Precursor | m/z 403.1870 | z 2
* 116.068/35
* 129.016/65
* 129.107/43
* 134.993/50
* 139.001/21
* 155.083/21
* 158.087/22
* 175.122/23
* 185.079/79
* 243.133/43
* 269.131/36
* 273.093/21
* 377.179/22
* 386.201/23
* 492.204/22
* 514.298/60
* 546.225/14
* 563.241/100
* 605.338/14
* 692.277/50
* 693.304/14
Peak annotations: 175.122 y1 +R, 377.179 y3 +SD, 492.204 y4 +D, 563.241 y5 +A, 692.277 y6 +E, 243.133 b2 +IE, 546.225 y5-NH3
Rank 1: IEADSDR
ID confidence: very high
Mods: none
Calculated monoisotopic mass: 804.3614 Da
Mass error: -2.4 ppm
Share of listed intensity explained: 35%
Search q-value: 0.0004
Observed mass: 804.359 Da
Order not fixed by the main ion series: S5-D6

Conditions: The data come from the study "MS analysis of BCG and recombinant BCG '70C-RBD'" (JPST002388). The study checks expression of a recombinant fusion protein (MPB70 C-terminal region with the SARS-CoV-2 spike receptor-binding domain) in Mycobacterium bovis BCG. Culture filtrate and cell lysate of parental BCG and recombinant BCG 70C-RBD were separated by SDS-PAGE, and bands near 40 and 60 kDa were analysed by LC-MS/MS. Experimental condition: organism: Mycobacterium bovis BCG; medium: Sauton medium; extract: SDS-PAGE gel band, in-gel trypsin digest. Proteins were cut into peptides with trypsin. These spectra were measured on TripleTOF 5600.